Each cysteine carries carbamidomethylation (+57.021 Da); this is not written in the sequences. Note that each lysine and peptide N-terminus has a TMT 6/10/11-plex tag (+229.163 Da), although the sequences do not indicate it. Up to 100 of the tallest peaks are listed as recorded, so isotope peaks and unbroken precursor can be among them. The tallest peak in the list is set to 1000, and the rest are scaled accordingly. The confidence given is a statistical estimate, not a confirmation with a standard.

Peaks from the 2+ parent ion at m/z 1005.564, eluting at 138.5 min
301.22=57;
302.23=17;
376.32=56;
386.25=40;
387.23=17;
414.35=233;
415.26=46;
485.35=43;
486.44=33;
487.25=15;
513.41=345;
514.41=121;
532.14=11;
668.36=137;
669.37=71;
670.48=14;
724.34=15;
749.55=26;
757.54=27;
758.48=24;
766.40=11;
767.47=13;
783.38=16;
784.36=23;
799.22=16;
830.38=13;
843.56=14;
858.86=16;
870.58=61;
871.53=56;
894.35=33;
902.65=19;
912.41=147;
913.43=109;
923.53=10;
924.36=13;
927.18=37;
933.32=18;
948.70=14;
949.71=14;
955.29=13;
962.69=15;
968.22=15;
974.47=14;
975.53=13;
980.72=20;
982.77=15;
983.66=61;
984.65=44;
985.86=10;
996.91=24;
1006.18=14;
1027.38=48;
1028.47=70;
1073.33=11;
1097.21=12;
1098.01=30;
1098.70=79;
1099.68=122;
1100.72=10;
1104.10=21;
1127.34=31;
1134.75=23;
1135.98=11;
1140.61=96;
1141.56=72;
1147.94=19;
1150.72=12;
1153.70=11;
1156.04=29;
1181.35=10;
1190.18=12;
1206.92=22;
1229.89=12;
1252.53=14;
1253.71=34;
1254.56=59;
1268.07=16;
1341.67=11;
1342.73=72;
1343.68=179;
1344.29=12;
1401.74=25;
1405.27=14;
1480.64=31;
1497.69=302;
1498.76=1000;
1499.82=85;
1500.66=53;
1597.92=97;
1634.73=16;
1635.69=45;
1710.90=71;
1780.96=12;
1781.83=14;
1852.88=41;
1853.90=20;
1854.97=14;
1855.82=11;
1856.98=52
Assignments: 301.22 is b1 | 376.32 is y1 | 386.25 is a2 | 414.35 is b2 | 415.26 is b2 iso1 | 485.35 is a3 | 513.41 is b3 | 668.36 is y3 | 669.37 is y3 iso1 | 749.55 is y10^2 | 757.54 is b5 | 870.58 is b6 | 912.41 is y5 | 913.43 is y5 iso1 | 983.66 is b7 | 984.65 is b7 iso1 | 1027.38 is y6 | 1098.70 is b8 | 1140.61 is y7 | 1141.56 is y7 iso1 | 1253.71 is y8 | 1342.73 is b10 | 1497.69 is y10
Assignment: ALVPFLLDEDYEK
ID confidence: almost certain
Modifications: only the fixed ones | Formula: C89[13C]8H150N16[15N]2O27 | Bond coverage: 9 of 12 | Species: Homo sapiens

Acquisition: Material from Homo sapiens was analysed. Experimental condition: fraction: 17. Proteins were proteolysed with trypsin. Which instrument and fragmentation? Orbitrap Fusion Lumos and CID. Expect fragment mass errors of up to 0.5 m/z.